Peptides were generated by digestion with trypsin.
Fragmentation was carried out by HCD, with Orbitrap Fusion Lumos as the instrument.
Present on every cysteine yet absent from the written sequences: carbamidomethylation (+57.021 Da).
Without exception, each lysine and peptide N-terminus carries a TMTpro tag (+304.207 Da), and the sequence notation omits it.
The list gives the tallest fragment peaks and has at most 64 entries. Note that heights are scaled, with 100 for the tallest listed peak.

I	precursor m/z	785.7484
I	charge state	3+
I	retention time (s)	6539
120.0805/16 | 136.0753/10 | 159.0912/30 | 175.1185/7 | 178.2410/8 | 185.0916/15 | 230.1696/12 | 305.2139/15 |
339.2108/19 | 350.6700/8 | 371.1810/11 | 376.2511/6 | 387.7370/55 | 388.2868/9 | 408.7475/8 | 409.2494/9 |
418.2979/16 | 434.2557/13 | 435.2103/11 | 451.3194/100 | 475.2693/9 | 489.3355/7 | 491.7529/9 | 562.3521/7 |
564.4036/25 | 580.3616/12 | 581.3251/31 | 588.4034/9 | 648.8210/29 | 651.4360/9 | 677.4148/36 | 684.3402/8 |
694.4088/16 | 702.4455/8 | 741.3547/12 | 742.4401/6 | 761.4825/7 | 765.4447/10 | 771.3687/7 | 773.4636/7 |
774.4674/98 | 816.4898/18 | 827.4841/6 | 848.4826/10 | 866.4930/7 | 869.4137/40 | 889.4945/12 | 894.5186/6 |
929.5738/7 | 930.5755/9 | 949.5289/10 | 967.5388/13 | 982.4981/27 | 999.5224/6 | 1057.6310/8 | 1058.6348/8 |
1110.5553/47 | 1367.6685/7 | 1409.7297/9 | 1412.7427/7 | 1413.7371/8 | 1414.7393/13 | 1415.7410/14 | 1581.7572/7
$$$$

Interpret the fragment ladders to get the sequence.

In neutral form, the 3+ precursor at m/z 785.7484 has a mass of 2354.223 Da.

The y ions, taken from the C-terminus, build up from water plus a proton (19.018):
y1 451.3194: +432.3016 = K(+304.21)
y2 580.3616: +129.0422 = E
y3 677.4148: +97.0532 = P
y4 774.4674: +97.0526 = P
y5 889.4945: +115.0271 = D
Between the last y ion and the whole peptide (MH+): 1465.74 = an unassigned stretch

The b ions, taken from the N-terminus, build up from a proton (1.007):
b1 434.2557: +433.2484 = E with the terminal +304.21
b2 581.3251: +147.0694 = F
b3 741.3547: +160.0296 = C(+57.02)
b4 869.4137: +128.0590 = Q
b5 982.4981: +113.0844 = L/I
b6 1110.5553: +128.0572 = Q
b8 1367.6685: +257.1132 = perhaps A + W, or E + Q (order unknown)
b10 1581.7572: +214.0887 = perhaps D + V (order unknown)

Given the precursor mass, the b ion at 1367.6685 and the y ion at 889.4945 break bonds that are 99.07 apart: V

These singly charged ions give only part of the sequence: EFCQLQ[257.1132 Da]VDPPEK. Mass does not tell L from I, so L stands for either.

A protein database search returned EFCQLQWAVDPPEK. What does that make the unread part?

Gap 257.1132 -> WA (257.116)
Its calculated mass is 2354.223 Da, and the precursor gives 2354.223.

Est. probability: 0.99
Annotation:
* 451.3194 = y1
* 580.3616 = y2
* 677.4148 = y3
* 339.2108 = y3++
* 774.4674 = y4
* 387.7370 = y4++
* 889.4945 = y5
* 434.2557 = b1
* 581.3251 = b2
* 741.3547 = b3
* 869.4137 = b4
* 982.4981 = b5
* 1110.5553 = b6
* 1367.6685 = b8
* 1581.7572 = b10
* 562.3521 = y2-H2O
* 120.0805 = immonium F
* 159.0912 = immonium W
* 305.2139 = cleaved tag